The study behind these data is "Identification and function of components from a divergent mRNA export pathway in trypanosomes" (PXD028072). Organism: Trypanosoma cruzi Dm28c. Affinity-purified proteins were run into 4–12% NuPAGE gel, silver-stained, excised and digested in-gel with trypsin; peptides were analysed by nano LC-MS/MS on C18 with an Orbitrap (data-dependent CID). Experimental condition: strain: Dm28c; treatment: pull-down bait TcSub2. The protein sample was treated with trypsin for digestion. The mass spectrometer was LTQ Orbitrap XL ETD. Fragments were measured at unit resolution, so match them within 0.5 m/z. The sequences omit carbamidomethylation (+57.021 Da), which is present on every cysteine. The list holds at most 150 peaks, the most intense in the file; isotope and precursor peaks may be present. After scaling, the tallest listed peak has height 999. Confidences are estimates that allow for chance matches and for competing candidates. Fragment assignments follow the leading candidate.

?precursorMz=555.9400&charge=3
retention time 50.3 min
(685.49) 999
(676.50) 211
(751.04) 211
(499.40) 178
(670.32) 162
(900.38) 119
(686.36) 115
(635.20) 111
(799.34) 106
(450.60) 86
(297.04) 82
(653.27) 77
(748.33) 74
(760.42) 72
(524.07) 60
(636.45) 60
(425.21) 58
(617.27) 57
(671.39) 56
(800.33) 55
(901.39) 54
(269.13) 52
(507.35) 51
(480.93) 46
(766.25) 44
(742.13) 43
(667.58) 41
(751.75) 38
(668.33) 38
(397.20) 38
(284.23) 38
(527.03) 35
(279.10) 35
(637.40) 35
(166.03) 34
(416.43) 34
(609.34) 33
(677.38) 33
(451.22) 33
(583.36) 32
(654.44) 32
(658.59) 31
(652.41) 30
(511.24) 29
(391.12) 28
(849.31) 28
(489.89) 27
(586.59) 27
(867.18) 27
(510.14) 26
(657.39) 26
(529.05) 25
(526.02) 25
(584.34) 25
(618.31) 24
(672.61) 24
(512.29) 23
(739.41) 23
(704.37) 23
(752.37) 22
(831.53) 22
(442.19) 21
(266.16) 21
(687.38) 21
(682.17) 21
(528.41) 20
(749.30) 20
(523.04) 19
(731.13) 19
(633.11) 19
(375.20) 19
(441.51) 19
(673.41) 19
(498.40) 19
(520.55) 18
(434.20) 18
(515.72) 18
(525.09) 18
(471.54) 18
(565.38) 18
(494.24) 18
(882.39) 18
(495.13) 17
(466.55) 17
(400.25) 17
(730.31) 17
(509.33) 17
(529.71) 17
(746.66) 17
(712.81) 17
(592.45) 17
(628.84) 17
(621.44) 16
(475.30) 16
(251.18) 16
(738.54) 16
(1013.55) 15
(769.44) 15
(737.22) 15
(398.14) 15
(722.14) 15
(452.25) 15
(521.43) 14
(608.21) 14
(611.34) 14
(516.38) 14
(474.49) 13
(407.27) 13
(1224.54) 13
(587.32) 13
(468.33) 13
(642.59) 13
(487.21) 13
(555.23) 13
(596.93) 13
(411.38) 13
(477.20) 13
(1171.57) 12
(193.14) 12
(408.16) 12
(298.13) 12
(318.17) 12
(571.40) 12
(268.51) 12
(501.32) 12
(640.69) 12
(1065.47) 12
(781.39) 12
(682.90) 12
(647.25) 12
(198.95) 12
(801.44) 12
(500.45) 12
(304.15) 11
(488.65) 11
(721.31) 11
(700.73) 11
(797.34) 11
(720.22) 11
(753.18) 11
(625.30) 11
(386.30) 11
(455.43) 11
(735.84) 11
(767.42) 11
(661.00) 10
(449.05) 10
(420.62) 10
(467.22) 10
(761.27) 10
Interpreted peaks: y2 = 284.23, y3 = 397.20, y4 = 583.36, y5 = 670.32, y6 = 799.34, y7 = 900.38, y7(2+) = 450.60, y12(2+) = 685.49, y13(2+) = 751.04, b1 = 166.03, b2 = 297.04, b7 = 766.25, b13(2+) = 760.42, y2-H2O = 266.16, y12-H2O(2+) = 676.50, b2-H2O = 279.10, b7-H2O = 748.33, b8-H2O = 849.31, a2 = 269.13, b11(2+) or b6-H2O = 635.20, y5 isotope = 671.39, b7-H2O isotope = 749.30, b7 isotope = 767.42, y6 isotope = 800.33, y7 isotope = 901.39
Assignment: [Formyl]-HMPTGTLTESWLHK
Certainty: 0.85
Calculated monoisotopic mass: 1664.7981 Da
Precursor error: +0.1 ppm
Backbone bonds with an ion: 9 of 13
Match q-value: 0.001